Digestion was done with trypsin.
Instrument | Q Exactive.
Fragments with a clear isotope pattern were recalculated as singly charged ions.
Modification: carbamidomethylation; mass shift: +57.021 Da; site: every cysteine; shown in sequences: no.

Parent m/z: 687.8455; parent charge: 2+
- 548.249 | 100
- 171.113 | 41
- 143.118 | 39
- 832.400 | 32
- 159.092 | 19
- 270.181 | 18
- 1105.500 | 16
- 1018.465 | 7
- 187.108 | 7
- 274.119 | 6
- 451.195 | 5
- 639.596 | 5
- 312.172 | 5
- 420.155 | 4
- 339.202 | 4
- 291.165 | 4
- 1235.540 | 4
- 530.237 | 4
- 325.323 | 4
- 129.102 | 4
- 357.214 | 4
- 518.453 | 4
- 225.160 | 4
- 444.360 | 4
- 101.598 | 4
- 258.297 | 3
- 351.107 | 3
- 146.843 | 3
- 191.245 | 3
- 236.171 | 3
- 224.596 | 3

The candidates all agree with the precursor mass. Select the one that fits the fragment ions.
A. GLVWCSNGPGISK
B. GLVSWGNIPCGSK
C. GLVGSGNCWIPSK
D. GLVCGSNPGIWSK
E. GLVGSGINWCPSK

GLVSWGNIPCGSK, listed as B.

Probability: 99%
Peak identities:
129.102 → y1-H2O
143.118 → a2
159.092 → imm(W)
171.113 → b2
187.108 → internal VS
270.181 → b3
274.119 → internal SW
291.165 → y3
339.202 → b4-H2O
357.214 → b4
451.195 → y4
530.237 → y5-H2O
548.249 → y5
832.400 → y8
1018.465 → y9
1105.500 → y10